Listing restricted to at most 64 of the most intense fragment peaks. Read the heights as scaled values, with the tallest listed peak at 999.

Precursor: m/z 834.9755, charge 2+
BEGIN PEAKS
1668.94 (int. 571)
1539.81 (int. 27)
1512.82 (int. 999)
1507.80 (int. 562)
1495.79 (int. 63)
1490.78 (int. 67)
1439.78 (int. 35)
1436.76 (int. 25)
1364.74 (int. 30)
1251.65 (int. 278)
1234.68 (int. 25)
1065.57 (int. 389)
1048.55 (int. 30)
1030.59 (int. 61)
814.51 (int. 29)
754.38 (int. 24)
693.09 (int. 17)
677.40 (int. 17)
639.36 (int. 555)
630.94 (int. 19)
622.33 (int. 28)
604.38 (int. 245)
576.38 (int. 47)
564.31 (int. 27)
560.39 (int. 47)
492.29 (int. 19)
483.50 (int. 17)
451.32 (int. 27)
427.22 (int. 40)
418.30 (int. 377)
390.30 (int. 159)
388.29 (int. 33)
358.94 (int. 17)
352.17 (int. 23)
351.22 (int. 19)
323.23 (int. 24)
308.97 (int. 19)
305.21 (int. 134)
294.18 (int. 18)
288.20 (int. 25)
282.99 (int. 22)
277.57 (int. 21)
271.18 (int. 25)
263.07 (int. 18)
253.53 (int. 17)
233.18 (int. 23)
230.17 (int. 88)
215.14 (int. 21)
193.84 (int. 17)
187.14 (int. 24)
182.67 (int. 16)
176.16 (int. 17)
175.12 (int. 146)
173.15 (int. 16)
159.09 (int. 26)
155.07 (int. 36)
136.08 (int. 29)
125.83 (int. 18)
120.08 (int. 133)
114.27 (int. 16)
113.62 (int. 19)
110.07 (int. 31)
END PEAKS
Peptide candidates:
#1 (+304.21)-LWPLTDFGFLR [very strong]
Modified residues: a TMTpro tag on the N-terminus
Molecular formula: C76[13C]7H122N16[15N]2O18
Calculated monoisotopic mass: 1667.9360 Da
Backbone bonds with an ion: 9 of 10
Order not fixed by the main ion series: P3-L4
Fragment assignments: 175.12 (y1+) | 288.20 (y2+) | 492.29 (y4+) | 639.36 (y5+) | 754.38 (y6+) | 1065.57 (y9+) | 1251.65 (y10+) | 418.30 (b1+) | 604.38 (b2+) | 814.51 (b4+) | 1030.59 (b6+) | 1234.68 (b8+) | 271.18 (y2-NH3+) | 622.33 (y5-NH3+) | 1048.55 (y9-NH3+) | 390.30 (a1+) | 576.38 (a2+) | 1668.94 (prec+) | 187.14 (internal-LT-CO) | 215.14 (internal-LT) | 352.17 (internal-FGF) | 427.22 (internal-PLTD) | 120.08 (Imm-F) | 159.09 (Imm-W) | 305.21 (tag ion)

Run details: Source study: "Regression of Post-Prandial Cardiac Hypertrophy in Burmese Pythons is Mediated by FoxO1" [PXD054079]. The sample comes from Python bivittatus. Experimental condition: material: heart ventricle tissue; mixed: pooled feeding timepoints (TMT multiplex). The digesting enzyme was trypsin. The instrument was Q Exactive HF-X. Note that fragments of known charge are reported as if singly charged.